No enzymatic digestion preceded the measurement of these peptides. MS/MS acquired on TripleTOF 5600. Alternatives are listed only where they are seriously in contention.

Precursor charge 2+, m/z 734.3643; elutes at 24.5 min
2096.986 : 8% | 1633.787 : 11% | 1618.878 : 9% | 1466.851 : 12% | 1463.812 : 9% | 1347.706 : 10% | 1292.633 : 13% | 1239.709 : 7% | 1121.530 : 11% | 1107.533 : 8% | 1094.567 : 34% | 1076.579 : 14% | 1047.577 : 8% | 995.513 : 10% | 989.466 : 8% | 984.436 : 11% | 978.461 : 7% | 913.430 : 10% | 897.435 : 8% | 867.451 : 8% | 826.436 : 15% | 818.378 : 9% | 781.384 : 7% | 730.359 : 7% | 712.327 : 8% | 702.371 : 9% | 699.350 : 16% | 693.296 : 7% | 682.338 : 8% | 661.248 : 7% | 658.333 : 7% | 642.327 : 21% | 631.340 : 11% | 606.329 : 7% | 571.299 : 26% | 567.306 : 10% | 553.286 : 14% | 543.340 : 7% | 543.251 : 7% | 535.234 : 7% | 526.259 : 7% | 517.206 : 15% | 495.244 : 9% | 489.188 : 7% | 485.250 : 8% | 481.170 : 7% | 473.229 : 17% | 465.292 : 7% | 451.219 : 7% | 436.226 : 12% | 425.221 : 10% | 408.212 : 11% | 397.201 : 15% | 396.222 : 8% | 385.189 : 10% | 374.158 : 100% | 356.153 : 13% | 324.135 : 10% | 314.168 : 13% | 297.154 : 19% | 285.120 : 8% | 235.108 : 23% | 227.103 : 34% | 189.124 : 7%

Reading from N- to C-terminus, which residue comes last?
E = glutamate.

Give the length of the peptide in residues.
The peptide is 14 residues long.

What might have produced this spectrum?
VVDAWAGPAQVPEE [confident, 99%]

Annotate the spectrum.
{"297.154": "PAQ internal", "314.168": "b3", "356.153": "y3-H2O", "374.158": "y3", "396.222": "PAQV internal", "473.229": "y4", "553.286": "b5-H2O", "571.299": "b5", "642.327": "b6", "699.350": "b7", "867.451": "b9", "897.435": "y9", "978.461": "b10-NH3", "995.513": "b10", "1076.579": "b11-H2O", "1094.567": "b11"}

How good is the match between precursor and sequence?
Taking 734.3594 as the calculated m/z, the error equals +6.7 ppm.

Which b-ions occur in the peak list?
b3, b5, b6, b7, b9, b10 and b11.

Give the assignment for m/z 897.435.
Peak at m/z 897.435, assigned y9: the last 9 residues (AGPAQVPEE), charge 1+.

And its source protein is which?
Leukosialin (SPN, P16150), residues 299 to 312.